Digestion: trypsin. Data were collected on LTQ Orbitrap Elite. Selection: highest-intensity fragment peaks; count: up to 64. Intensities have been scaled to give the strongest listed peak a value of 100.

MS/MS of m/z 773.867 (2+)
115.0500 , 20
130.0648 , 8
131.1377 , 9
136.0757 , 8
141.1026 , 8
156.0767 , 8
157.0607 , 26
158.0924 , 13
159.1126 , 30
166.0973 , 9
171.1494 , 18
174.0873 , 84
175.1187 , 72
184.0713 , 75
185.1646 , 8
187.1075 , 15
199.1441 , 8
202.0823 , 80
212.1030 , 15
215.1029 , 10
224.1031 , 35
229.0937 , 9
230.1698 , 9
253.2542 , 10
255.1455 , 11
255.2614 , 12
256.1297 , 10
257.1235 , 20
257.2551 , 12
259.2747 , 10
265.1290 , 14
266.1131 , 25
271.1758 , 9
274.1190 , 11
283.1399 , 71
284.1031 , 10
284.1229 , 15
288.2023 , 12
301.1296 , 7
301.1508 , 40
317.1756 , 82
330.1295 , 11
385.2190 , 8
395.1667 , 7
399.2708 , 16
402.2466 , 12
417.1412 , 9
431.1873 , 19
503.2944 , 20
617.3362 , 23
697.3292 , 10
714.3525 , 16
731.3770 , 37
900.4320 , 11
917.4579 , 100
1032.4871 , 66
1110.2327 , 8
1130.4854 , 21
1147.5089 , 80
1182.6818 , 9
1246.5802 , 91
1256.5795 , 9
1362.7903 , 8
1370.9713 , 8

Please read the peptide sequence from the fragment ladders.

The precursor sits at m/z 773.867 with charge 2+, so the neutral mass is 1545.719 Da.

Stepping through the y ions from the C-terminus, beginning from water plus a proton (19.018):
y1 175.1187: +156.1009 = R
y2 288.2023: +113.0836 = L/I
y3 402.2466: +114.0443 = N
y4 503.2944: +101.0478 = T
y5 617.3362: +114.0418 = N
y6 731.3770: +114.0408 = N
y7 917.4579: +186.0809 = W
y8 1032.4871: +115.0292 = D
y9 1147.5089: +115.0218 = D
y10 1246.5802: +99.0713 = V
Spacing between the final y ion and MH+: 300.15 = a gap, not read here

In the b series, reading runs from the N-terminus and begins at a proton (1.007):
b2 202.0823: +201.0750 = a gap (could be N + S, in either order)
b3 301.1508: +99.0685 = V

The steps fix [201.0750 Da]VVDDWNNTNLR, where a mass stands for residues that they leave open. Leu and Ile weigh the same, so both are written L.

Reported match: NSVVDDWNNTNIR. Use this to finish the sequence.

201.0750 Da is NS, whose residues add up to 201.075.
The peptide's calculated mass is 1545.717 Da.

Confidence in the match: confident
Fragment matches: 158.0924 -> y1-NH3, 159.1126 -> internal SV-CO, 171.1494 -> internal VV-CO, 174.0873 -> a2, 175.1187 -> y1, 184.0713 -> b2-H2O, 187.1075 -> internal SV, 199.1441 -> internal VV, 202.0823 -> b2, 215.1029 -> internal VD, 229.0937 -> internal NN, 271.1758 -> y2-NH3, 283.1399 -> b3-H2O, 284.1229 -> b3-NH3, 288.2023 -> y2, 301.1296 -> internal WN, 301.1508 -> b3, 330.1295 -> internal VDD, 385.2190 -> y3-NH3, 402.2466 -> y3, 417.1412 -> internal DDW, 503.2944 -> y4, 617.3362 -> y5, 714.3525 -> y6-NH3, 731.3770 -> y6, 900.4320 -> y7-NH3, 917.4579 -> y7, 1032.4871 -> y8, 1130.4854 -> y9-NH3, 1147.5089 -> y9, 1246.5802 -> y10